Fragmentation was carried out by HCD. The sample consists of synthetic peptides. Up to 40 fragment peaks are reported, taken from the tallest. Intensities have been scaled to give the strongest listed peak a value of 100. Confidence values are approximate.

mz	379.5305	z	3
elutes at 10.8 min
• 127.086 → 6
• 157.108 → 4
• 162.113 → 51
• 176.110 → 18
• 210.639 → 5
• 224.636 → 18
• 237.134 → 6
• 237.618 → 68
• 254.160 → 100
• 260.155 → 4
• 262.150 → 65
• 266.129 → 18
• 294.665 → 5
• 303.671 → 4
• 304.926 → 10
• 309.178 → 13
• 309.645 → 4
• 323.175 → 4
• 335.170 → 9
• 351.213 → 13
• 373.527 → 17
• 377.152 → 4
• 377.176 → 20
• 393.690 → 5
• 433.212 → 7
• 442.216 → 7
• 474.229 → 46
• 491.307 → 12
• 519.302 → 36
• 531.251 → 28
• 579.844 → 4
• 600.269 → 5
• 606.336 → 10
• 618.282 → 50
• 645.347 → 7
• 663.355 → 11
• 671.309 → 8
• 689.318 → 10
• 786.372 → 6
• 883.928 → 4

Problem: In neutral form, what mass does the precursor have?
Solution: A neutral mass of 1135.570 Da follows from (m/z − 1.00728) × 3.

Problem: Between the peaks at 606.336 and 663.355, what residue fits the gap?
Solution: The observed gap, 57.019, agrees with the residue mass of glycine (G), 57.021.

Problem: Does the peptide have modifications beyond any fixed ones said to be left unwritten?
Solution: No, there is none to report.

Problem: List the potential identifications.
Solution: RPPPASGPDSR
Confidence: 99%

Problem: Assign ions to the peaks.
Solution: 262.15 -> y2 | 377.18 -> y3 | 474.23 -> y4 | 237.62 -> y4++ | 531.25 -> y5 | 266.13 -> y5++ | 618.28 -> y6 | 309.65 -> y6++ | 689.32 -> y7 | 786.37 -> y8 | 393.69 -> y8++ | 442.22 -> y9++ | 254.16 -> b2 | 351.21 -> b3 | 176.11 -> b3++ | 224.64 -> b4++ | 519.30 -> b5 | 260.16 -> b5++ | 606.34 -> b6 | 303.67 -> b6++ | 663.36 -> b7 | 157.11 -> y1-H2O | 600.27 -> y6-H2O | 671.31 -> y7-H2O | 433.21 -> y9-H2O++ | 237.13 -> b2-NH3 | 294.67 -> b6-H2O++ | 645.35 -> b7-H2O | 323.18 -> b7-H2O++ | 491.31 -> a5 | 373.53 -> parent-H2O+++

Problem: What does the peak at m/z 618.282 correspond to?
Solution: The m/z 618.282 peak is y6, meaning the last 6 residues (SGPDSR), charge 1+.